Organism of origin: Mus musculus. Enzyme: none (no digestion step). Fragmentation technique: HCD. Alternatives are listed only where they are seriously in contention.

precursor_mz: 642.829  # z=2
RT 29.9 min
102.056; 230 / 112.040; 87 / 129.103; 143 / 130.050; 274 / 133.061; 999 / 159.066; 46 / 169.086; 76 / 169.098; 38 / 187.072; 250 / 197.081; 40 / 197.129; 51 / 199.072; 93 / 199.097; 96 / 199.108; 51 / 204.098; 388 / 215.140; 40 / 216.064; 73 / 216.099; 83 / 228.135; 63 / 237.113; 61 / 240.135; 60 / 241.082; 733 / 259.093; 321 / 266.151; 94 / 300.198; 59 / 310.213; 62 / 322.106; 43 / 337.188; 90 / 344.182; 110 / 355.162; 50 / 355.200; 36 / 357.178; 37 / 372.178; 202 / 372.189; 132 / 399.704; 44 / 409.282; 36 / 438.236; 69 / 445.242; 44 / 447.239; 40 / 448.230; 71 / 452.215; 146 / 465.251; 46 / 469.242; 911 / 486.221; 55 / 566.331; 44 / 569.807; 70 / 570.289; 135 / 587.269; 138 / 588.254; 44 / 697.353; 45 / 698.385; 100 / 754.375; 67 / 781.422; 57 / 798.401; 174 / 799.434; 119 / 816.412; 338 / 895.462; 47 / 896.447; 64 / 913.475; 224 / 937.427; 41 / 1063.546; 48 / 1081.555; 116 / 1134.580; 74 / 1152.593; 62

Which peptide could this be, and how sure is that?
(+42.01)-SELNTKTPPAAN
Certainty: confident, 99%

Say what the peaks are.
133.061,y1
204.098,y2
372.189,y4
469.242,y5
570.289,y6
698.385,y7
799.434,y8
130.050,b1
259.093,b2
372.178,b3
486.221,b4
587.269,b5
816.412,b7
1081.555,b10
1152.593,b11
187.072,y2-NH3
355.162,y4-NH3
452.215,y5-NH3
781.422,y8-H2O
241.082,b2-H2O
697.353,b6-H2O
798.401,b7-H2O
399.704,b7-H2O²⁺
895.462,b8-H2O
896.447,b8-NH3
448.230,b8-H2O²⁺
1063.546,b10-H2O
1134.580,b11-H2O
102.056,a1
344.182,a3
169.098,PA internal
199.108,TP internal
216.099,NT internal
228.135,LN internal
240.135,PAA internal
266.151,PPA internal
337.188,PPAA internal
357.178,ELN internal
445.242,NTKT internal

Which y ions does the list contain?
y1, y2, y4, y5, y6, y7 and y8.